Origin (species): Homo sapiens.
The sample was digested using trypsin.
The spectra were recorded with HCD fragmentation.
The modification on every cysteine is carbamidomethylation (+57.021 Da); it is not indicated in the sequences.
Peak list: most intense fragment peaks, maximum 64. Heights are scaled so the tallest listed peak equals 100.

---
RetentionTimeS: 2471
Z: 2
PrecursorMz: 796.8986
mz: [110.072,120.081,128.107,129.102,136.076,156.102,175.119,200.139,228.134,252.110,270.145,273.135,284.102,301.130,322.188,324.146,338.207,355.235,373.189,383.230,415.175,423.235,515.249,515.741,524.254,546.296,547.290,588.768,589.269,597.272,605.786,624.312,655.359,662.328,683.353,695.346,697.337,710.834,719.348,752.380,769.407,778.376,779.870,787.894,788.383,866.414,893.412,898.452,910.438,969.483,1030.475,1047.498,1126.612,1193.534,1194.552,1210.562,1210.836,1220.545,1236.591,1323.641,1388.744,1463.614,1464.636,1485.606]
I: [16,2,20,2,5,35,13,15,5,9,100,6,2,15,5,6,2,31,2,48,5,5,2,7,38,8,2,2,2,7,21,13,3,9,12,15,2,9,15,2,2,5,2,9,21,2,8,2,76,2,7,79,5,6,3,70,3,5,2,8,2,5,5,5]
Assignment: [Acetyl]-INIYHNTASNTFR
Conf.: 99%
Molecular formula: C70H105N21O22
Calculated monoisotopic mass: 1591.7743 Da
Backbone bonds with an ion: 10 of 12
Species: Homo sapiens
Precursor neutral mass: 1591.783 Da
Peak annotations: 175.119 = y1, 322.188 = y2, 423.235 = y3, 624.312 = y5, 695.346 = y6, 910.438 = y8, 1047.498 = y9, 524.254 = y9++, 1210.562 = y10, 605.786 = y10++, 1323.641 = y11, 662.328 = y11++, 719.348 = y12++, 156.102 = b1, 270.145 = b2, 383.230 = b3, 546.296 = b4, 683.353 = b5, 898.452 = b7, 969.483 = b8, 893.412 = y8-NH3, 1030.475 = y9-NH3, 515.249 = y9-H2O++, 515.741 = y9-NH3++, 1193.534 = y10-NH3, 597.272 = y10-NH3++, 710.834 = y12-NH3++, 128.107 = a1, 355.235 = a3, 655.359 = a5, 787.894 = prec-H2O++, 788.383 = prec-NH3++, 200.139 = int(NI-CO), 228.134 = int(NI), 252.110 = int(HN), 273.135 = int(YH-CO), 301.130 = int(YH), 415.175 = int(YHN), 110.072 = imm. H, 120.081 = imm. F, 136.076 = imm. Y